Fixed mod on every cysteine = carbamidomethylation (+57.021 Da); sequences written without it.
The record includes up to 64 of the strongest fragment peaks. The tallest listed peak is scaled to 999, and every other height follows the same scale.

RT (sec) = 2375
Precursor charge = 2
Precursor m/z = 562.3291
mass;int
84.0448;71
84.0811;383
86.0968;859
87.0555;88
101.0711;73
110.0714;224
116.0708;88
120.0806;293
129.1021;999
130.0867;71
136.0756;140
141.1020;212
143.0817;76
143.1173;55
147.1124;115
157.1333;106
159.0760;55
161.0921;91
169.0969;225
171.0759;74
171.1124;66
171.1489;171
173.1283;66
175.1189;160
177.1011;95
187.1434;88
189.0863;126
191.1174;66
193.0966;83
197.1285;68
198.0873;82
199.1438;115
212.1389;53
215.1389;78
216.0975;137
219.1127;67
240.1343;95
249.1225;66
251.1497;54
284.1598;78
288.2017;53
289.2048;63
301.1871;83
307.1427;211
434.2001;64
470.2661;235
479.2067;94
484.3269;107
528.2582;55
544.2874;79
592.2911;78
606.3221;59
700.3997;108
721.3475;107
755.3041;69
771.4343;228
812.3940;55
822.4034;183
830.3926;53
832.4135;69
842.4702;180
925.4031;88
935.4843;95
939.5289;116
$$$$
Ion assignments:
| m/z | ion |
|---|---|
| 86.0968 | imm. L/I |
| 470.2661 | y9++ |
| 771.4343 | y7+ |
| 842.4702 | y8+ |
| 175.1189 | y1+ |
| 939.5289 | y9+ |
| 700.3997 | y6+ |
| 484.3269 | y4+ |
| 157.1333 | a2+ |
| 240.1343 | PAA internal |
| 84.0448 | imm. E-H2O |
| 288.2017 | y2+ |
Top candidate: ALPAASEPVIR
Confidence: 0.99
Mods: none
Formula: C50H86N14O15
Calculated mass: 1122.6397 Da
Bond coverage: 7 of 10
From protein: Reticulon-4 (RTN4, Q9NQC3)
Species: Homo sapiens
Observed mass: 1122.644 Da

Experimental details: Sample from Homo sapiens. Sample conditions: material: medulla oblongata; clinical group: normal. Digestion was done with trypsin. Instrument = Q Exactive HF; fragmentation = HCD.